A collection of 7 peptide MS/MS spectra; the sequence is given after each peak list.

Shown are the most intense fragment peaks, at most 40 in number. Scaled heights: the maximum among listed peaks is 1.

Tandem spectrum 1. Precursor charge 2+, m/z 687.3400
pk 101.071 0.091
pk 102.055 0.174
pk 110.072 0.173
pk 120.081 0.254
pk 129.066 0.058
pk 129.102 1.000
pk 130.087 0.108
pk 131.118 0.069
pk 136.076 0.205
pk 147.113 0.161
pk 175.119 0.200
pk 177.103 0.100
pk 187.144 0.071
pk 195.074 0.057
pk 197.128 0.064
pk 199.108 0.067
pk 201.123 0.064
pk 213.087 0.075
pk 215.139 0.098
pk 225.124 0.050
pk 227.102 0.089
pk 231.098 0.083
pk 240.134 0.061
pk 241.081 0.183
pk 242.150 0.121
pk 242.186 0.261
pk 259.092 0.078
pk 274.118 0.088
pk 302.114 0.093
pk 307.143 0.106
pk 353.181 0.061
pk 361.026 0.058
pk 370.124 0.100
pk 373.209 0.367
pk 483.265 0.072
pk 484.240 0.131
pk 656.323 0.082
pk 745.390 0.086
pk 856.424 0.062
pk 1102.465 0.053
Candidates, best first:
#1 EEELQMIQPEK [90%]
Mods: none; Calculated monoisotopic mass: 1372.6544 Da; Precursor neutral mass: 1372.665 Da
Peak labels:
pk 101.071 0.091 = Imm-Q
pk 102.055 0.174 = a1
pk 110.072 0.173 = none
pk 120.081 0.254 = none
pk 129.066 0.058 = none
pk 129.102 1.000 = y1-H2O
pk 130.087 0.108 = y1-NH3
pk 131.118 0.069 = none
pk 136.076 0.205 = none
pk 147.113 0.161 = y1
pk 175.119 0.200 = none
pk 177.103 0.100 = none
pk 187.144 0.071 = none
pk 195.074 0.057 = none
pk 197.128 0.064 = none
pk 199.108 0.067 = none
pk 201.123 0.064 = none
pk 213.087 0.075 = none
pk 215.139 0.098 = none
pk 225.124 0.050 = none
pk 227.102 0.089 = none
pk 231.098 0.083 = a2
pk 240.134 0.061 = none
pk 241.081 0.183 = b2-H2O
pk 242.150 0.121 = none
pk 242.186 0.261 = none
pk 259.092 0.078 = b2
pk 274.118 0.088 = none
pk 302.114 0.093 = none
pk 307.143 0.106 = none
pk 353.181 0.061 = none
pk 361.026 0.058 = none
pk 370.124 0.100 = b3-H2O
pk 373.209 0.367 = y3
pk 483.265 0.072 = y4-H2O
pk 484.240 0.131 = y4-NH3
pk 656.323 0.082 = none
pk 745.390 0.086 = y6
pk 856.424 0.062 = y7-NH3
pk 1102.465 0.053 = none

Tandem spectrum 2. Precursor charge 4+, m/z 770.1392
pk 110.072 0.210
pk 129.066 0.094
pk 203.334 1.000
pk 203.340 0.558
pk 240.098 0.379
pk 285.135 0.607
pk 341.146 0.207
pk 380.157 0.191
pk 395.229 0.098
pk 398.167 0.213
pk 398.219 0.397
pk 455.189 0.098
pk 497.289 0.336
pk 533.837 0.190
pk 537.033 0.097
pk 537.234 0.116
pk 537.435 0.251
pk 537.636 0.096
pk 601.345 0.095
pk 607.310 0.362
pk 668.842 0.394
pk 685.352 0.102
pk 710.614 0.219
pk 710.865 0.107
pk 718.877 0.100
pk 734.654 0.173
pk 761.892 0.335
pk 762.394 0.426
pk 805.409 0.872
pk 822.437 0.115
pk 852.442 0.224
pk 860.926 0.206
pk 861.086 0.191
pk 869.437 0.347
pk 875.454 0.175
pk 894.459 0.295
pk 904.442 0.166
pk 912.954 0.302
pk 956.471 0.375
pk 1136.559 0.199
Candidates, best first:
#1 [Carbamyl]-ASPRFHLVSKSSQSSVTVENASKPDFTK [90%]
Mods: carbamylation on the N-terminus; Calculated monoisotopic mass: 3076.5578 Da; Precursor neutral mass: 3076.528 Da
Peak labels:
pk 110.072 0.210 = Imm-H
pk 129.066 0.094 = none
pk 203.334 1.000 = none
pk 203.340 0.558 = none
pk 240.098 0.379 = none
pk 285.135 0.607 = FH internal
pk 341.146 0.207 = none
pk 380.157 0.191 = none
pk 395.229 0.098 = y3
pk 398.167 0.213 = none
pk 398.219 0.397 = FHL internal
pk 455.189 0.098 = none
pk 497.289 0.336 = FHLV internal
pk 533.837 0.190 = none
pk 537.033 0.097 = none
pk 537.234 0.116 = none
pk 537.435 0.251 = none
pk 537.636 0.096 = none
pk 601.345 0.095 = none
pk 607.310 0.362 = y5
pk 668.842 0.394 = y12++
pk 685.352 0.102 = none
pk 710.614 0.219 = none
pk 710.865 0.107 = none
pk 718.877 0.100 = none
pk 734.654 0.173 = none
pk 761.892 0.335 = y14++
pk 762.394 0.426 = y14++ 13C
pk 805.409 0.872 = y15++
pk 822.437 0.115 = y7
pk 852.442 0.224 = b7
pk 860.926 0.206 = y16-NH3++
pk 861.086 0.191 = none
pk 869.437 0.347 = y16++
pk 875.454 0.175 = none
pk 894.459 0.295 = none
pk 904.442 0.166 = y17-NH3++
pk 912.954 0.302 = y17++
pk 956.471 0.375 = y18++
pk 1136.559 0.199 = y10

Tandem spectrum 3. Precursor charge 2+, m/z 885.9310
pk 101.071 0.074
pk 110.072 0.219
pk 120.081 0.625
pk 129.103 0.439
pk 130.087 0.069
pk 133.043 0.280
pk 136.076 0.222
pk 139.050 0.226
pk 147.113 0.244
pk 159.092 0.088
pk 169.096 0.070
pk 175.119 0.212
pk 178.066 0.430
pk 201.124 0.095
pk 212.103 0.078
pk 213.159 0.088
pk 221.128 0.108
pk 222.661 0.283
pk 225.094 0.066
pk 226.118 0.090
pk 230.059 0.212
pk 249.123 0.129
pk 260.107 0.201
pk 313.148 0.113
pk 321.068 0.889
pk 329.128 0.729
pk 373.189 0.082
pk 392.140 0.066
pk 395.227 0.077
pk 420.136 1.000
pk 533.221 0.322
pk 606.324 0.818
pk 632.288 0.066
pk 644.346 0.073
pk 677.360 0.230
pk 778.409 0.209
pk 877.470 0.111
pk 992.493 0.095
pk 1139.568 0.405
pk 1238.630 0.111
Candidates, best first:
#1 C[Carbamidomethyl]C[Carbamidomethyl]VLVFDVTAPNTFK [99%]
Mods: carbamidomethylation on C1 and carbamidomethylation on C2; Calculated monoisotopic mass: 1769.8481 Da; Precursor neutral mass: 1769.847 Da
Peak labels:
pk 101.071 0.074 = none
pk 110.072 0.219 = none
pk 120.081 0.625 = Imm-F
pk 129.103 0.439 = y1-H2O
pk 130.087 0.069 = y1-NH3
pk 133.043 0.280 = a1
pk 136.076 0.222 = none
pk 139.050 0.226 = none
pk 147.113 0.244 = y1
pk 159.092 0.088 = none
pk 169.096 0.070 = AP internal
pk 175.119 0.212 = none
pk 178.066 0.430 = none
pk 201.124 0.095 = VT internal
pk 212.103 0.078 = PN internal
pk 213.159 0.088 = VL internal
pk 221.128 0.108 = TF-CO internal
pk 222.661 0.283 = none
pk 225.094 0.066 = none
pk 226.118 0.090 = none
pk 230.059 0.212 = none
pk 249.123 0.129 = TF internal
pk 260.107 0.201 = C[Carbamidomethyl]V internal
pk 313.148 0.113 = PNT internal
pk 321.068 0.889 = b2
pk 329.128 0.729 = none
pk 373.189 0.082 = C[Carbamidomethyl]VL internal
pk 392.140 0.066 = a3
pk 395.227 0.077 = y3
pk 420.136 1.000 = b3
pk 533.221 0.322 = b4
pk 606.324 0.818 = y5
pk 632.288 0.066 = b5
pk 644.346 0.073 = none
pk 677.360 0.230 = y6
pk 778.409 0.209 = y7
pk 877.470 0.111 = y8
pk 992.493 0.095 = y9
pk 1139.568 0.405 = y10
pk 1238.630 0.111 = y11

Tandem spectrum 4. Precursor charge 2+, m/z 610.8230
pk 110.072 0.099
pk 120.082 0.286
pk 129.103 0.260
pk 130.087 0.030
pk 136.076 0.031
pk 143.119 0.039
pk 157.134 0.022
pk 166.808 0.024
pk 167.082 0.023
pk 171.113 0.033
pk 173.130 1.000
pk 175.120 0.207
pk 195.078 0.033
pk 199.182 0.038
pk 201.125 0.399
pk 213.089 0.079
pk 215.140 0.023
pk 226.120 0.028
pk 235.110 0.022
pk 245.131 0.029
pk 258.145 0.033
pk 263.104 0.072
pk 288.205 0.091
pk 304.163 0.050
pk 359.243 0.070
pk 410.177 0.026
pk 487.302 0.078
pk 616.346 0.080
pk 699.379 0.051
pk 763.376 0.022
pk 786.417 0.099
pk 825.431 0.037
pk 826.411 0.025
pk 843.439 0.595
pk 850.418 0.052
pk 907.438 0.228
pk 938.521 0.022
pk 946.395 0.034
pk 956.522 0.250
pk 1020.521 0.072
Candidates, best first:
#1 SLLGSM[Oxidation]EQALR [99%]
Mods: oxidation on M6; Calculated monoisotopic mass: 1219.6231 Da; Precursor neutral mass: 1219.631 Da
Peak labels:
pk 110.072 0.099 = none
pk 120.082 0.286 = none
pk 129.103 0.260 = none
pk 130.087 0.030 = none
pk 136.076 0.031 = none
pk 143.119 0.039 = LG-CO internal
pk 157.134 0.022 = none
pk 166.808 0.024 = none
pk 167.082 0.023 = none
pk 171.113 0.033 = LG internal
pk 173.130 1.000 = a2
pk 175.120 0.207 = y1
pk 195.078 0.033 = none
pk 199.182 0.038 = none
pk 201.125 0.399 = b2
pk 213.089 0.079 = none
pk 215.140 0.023 = none
pk 226.120 0.028 = none
pk 235.110 0.022 = none
pk 245.131 0.029 = none
pk 258.145 0.033 = LGS internal
pk 263.104 0.072 = none
pk 288.205 0.091 = y2
pk 304.163 0.050 = none
pk 359.243 0.070 = y3
pk 410.177 0.026 = none
pk 487.302 0.078 = y4
pk 616.346 0.080 = y5
pk 699.379 0.051 = y6-CH4SO
pk 763.376 0.022 = y6
pk 786.417 0.099 = y7-CH4SO
pk 825.431 0.037 = none
pk 826.411 0.025 = none
pk 843.439 0.595 = y8-CH4SO
pk 850.418 0.052 = y7
pk 907.438 0.228 = y8
pk 938.521 0.022 = none
pk 946.395 0.034 = none
pk 956.522 0.250 = y9-CH4SO
pk 1020.521 0.072 = y9

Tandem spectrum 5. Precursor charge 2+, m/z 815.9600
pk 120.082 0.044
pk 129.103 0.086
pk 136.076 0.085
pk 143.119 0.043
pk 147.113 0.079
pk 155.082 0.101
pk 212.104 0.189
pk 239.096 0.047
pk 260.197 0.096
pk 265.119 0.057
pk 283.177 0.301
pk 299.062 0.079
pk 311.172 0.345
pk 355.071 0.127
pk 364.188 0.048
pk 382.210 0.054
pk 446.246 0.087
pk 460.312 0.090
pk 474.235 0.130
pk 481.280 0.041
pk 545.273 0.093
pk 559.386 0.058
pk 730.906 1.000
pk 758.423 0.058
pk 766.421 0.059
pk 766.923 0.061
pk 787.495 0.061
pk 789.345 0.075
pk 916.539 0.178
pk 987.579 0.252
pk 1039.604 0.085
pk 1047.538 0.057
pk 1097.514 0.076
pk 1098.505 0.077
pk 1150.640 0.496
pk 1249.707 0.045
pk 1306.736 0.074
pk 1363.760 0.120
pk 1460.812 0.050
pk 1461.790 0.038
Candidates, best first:
#1 VAPGGVYAEDIVSIIK [99%]
Mods: none; Calculated monoisotopic mass: 1629.8978 Da; Precursor neutral mass: 1629.905 Da
Peak labels:
pk 120.082 0.044 = none
pk 129.103 0.086 = y1-H2O
pk 136.076 0.085 = Imm-Y
pk 143.119 0.043 = a2
pk 147.113 0.079 = y1
pk 155.082 0.101 = PG internal
pk 212.104 0.189 = PGG internal
pk 239.096 0.047 = none
pk 260.197 0.096 = y2
pk 265.119 0.057 = none
pk 283.177 0.301 = none
pk 299.062 0.079 = none
pk 311.172 0.345 = PGGV internal
pk 355.071 0.127 = none
pk 364.188 0.048 = none
pk 382.210 0.054 = b5
pk 446.246 0.087 = none
pk 460.312 0.090 = y4
pk 474.235 0.130 = PGGVY internal
pk 481.280 0.041 = b6
pk 545.273 0.093 = PGGVYA internal
pk 559.386 0.058 = y5
pk 730.906 1.000 = y14++
pk 758.423 0.058 = none
pk 766.421 0.059 = y15++
pk 766.923 0.061 = y15++ 13C
pk 787.495 0.061 = y7
pk 789.345 0.075 = none
pk 916.539 0.178 = y8
pk 987.579 0.252 = y9
pk 1039.604 0.085 = none
pk 1047.538 0.057 = none
pk 1097.514 0.076 = none
pk 1098.505 0.077 = none
pk 1150.640 0.496 = y10
pk 1249.707 0.045 = y11
pk 1306.736 0.074 = y12
pk 1363.760 0.120 = y13
pk 1460.812 0.050 = y14
pk 1461.790 0.038 = none

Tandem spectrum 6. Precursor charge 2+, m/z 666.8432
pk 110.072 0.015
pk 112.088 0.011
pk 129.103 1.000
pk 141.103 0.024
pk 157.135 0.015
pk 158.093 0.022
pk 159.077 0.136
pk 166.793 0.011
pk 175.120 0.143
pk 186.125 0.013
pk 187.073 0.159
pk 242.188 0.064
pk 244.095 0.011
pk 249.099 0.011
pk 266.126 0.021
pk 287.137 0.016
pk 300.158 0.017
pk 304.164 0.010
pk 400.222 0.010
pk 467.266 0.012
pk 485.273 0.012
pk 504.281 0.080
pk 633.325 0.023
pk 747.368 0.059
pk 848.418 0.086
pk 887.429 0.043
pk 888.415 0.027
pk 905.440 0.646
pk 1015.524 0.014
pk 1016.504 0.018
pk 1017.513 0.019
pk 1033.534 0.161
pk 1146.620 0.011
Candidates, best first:
#1 DALKGTNESLER [99%]
Mods: none; Calculated monoisotopic mass: 1331.6681 Da; Precursor neutral mass: 1331.672 Da
Peak labels:
pk 110.072 0.015 = none
pk 112.088 0.011 = Imm-R-NH3
pk 129.103 1.000 = none
pk 141.103 0.024 = none
pk 157.135 0.015 = none
pk 158.093 0.022 = y1-NH3
pk 159.077 0.136 = a2
pk 166.793 0.011 = none
pk 175.120 0.143 = y1
pk 186.125 0.013 = KG internal
pk 187.073 0.159 = b2
pk 242.188 0.064 = LK internal
pk 244.095 0.011 = NE internal
pk 249.099 0.011 = none
pk 266.126 0.021 = none
pk 287.137 0.016 = y2-NH3
pk 300.158 0.017 = b3
pk 304.164 0.010 = y2
pk 400.222 0.010 = y3-NH3
pk 467.266 0.012 = b5-H2O
pk 485.273 0.012 = b5
pk 504.281 0.080 = y4
pk 633.325 0.023 = y5
pk 747.368 0.059 = y6
pk 848.418 0.086 = y7
pk 887.429 0.043 = y8-H2O
pk 888.415 0.027 = y8-NH3
pk 905.440 0.646 = y8
pk 1015.524 0.014 = y9-H2O
pk 1016.504 0.018 = y9-NH3
pk 1017.513 0.019 = y9-NH3 13C
pk 1033.534 0.161 = y9
pk 1146.620 0.011 = y10

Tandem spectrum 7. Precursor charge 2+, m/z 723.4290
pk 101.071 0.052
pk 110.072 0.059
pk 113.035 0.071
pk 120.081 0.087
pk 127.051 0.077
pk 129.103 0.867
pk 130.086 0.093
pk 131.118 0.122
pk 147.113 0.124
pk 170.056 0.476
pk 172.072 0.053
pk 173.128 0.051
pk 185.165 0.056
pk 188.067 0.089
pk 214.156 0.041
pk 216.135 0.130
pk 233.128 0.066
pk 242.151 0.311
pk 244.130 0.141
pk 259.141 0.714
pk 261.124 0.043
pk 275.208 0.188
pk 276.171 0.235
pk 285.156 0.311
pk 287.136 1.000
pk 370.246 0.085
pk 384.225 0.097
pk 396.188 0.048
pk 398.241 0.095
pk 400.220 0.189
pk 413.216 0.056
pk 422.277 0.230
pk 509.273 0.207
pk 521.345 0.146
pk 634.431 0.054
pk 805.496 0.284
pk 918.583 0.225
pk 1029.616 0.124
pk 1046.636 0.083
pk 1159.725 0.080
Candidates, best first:
#1 [Carbamyl]-SGVLQLGNIVFKK [99%]
Mods: carbamylation on the N-terminus; Calculated monoisotopic mass: 1444.8402 Da; Precursor neutral mass: 1444.843 Da
Peak labels:
pk 101.071 0.052 = Imm-Q
pk 110.072 0.059 = none
pk 113.035 0.071 = none
pk 120.081 0.087 = Imm-F
pk 127.051 0.077 = none
pk 129.103 0.867 = y1-H2O
pk 130.086 0.093 = y1-NH3
pk 131.118 0.122 = none
pk 147.113 0.124 = y1
pk 170.056 0.476 = b2-H2O
pk 172.072 0.053 = GN internal
pk 173.128 0.051 = none
pk 185.165 0.056 = none
pk 188.067 0.089 = b2
pk 214.156 0.041 = LQ-CO internal
pk 216.135 0.130 = none
pk 233.128 0.066 = none
pk 242.151 0.311 = LQ internal
pk 244.130 0.141 = none
pk 259.141 0.714 = a3
pk 261.124 0.043 = none
pk 275.208 0.188 = y2
pk 276.171 0.235 = FK internal
pk 285.156 0.311 = LGN internal
pk 287.136 1.000 = b3
pk 370.246 0.085 = none
pk 384.225 0.097 = GNIV internal
pk 396.188 0.048 = none
pk 398.241 0.095 = GVLQ internal
pk 400.220 0.189 = b4
pk 413.216 0.056 = QLGN internal
pk 422.277 0.230 = y3
pk 509.273 0.207 = none
pk 521.345 0.146 = y4
pk 634.431 0.054 = y5
pk 805.496 0.284 = y7
pk 918.583 0.225 = y8
pk 1029.616 0.124 = y9-NH3
pk 1046.636 0.083 = y9
pk 1159.725 0.080 = y10

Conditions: Organism: Homo sapiens. For these spectra the fragmentation method was HCD.